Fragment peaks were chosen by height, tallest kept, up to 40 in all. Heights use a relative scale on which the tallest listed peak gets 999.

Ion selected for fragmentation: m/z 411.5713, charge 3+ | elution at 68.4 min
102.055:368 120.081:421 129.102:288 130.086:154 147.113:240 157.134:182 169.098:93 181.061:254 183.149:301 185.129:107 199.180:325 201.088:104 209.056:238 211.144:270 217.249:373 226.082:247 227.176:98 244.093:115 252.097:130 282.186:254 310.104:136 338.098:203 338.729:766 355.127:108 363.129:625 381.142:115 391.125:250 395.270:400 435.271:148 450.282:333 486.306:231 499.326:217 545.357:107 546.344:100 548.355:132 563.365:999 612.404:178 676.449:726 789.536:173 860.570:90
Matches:
1. ENEALLLRFK (confidence 0.99)
Elemental formula: C56H93N15O16
Calculated mass: 1231.6925 Da
Precursor mass error: -0.3 ppm
Share of listed intensity explained: 65%
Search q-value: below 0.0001
Source protein: Fermitin family homolog 2 (Fermt2, Q8CIB5)
Observed mass: 1231.692 Da
Order not fixed by the main ion series: E1-N2, R8-F9
Annotation: {"a1": 102.055, "immonium F": 120.081, "y1-H2O": 129.102, "y1-NH3": 130.086, "y1": 147.113, "AL-CO internal": 157.134, "AL internal": 185.129, "LL-CO internal": 199.180, "EA internal": 201.088, "b2-H2O": 226.082, "LL internal": 227.176, "b2": 244.093, "y4++": 282.186, "y5++": 338.729, "b3-H2O": 355.127, "y6++": 395.270, "y3": 450.282, "y8-H2O++": 486.306, "y4-H2O": 545.357, "y4-NH3": 546.344, "y4": 563.365, "y5": 676.449, "y6": 789.536, "y7": 860.570}

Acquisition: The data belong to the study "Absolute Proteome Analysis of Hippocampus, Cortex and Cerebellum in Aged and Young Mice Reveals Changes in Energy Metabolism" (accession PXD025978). Species of origin: Mus musculus. Recorded for this sample: strain: C57BL/10J; extract: SDS lysate, MED FASP LysC and trypsin digest. Protease used: trypsin. Mass spectrometer: Q Exactive HF. Fragmentation method: HCD.